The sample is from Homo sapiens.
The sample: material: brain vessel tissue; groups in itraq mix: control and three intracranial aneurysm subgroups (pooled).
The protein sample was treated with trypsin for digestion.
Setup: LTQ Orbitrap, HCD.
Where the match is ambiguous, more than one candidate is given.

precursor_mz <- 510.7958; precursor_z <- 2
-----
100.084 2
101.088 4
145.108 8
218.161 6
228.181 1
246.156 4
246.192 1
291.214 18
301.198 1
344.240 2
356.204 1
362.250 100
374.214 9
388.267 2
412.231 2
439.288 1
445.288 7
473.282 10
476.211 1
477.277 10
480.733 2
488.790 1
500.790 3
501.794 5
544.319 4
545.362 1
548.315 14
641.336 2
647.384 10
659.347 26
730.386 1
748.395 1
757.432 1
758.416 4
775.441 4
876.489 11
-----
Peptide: [iTRAQ4plex]-TQVADAK[iTRAQ4plex] [fairly confident]
Formula: C38[13C]6H77N11[15N]2O14
Explained intensity: 88%
Bond coverage: 6 of 6
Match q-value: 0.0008
Source protein: Inter-alpha-trypsin inhibitor heavy chain H2 (ITIH2, P19823)
Protein's organism: Homo sapiens
Neutral mass: 1019.577 Da
Interpreted peaks:
-----
100.084 2 <?>
101.088 4 <?>
145.108 8 <cleaved tag>
218.161 6 <a1>
228.181 1 <?>
246.156 4 <b1>
246.192 1 <?>
291.214 18 <y1>
301.198 1 <?>
344.240 2 <y2-H2O>
356.204 1 <b2-H2O>
362.250 100 <y2>
374.214 9 <b2>
388.267 2 <?>
412.231 2 <?>
439.288 1 <?>
445.288 7 <a3>
473.282 10 <b3>
476.211 1 <?>
477.277 10 <y3>
480.733 2 <?>
488.790 1 <?>
500.790 3 <?>
501.794 5 <parent-H2O(2+)>
544.319 4 <b4>
545.362 1 <?>
548.315 14 <y4>
641.336 2 <b5-H2O>
647.384 10 <y5>
659.347 26 <b5>
730.386 1 <b6>
748.395 1 <?>
757.432 1 <y6-H2O>
758.416 4 <y6-NH3>
775.441 4 <y6>
876.489 11 <?>
-----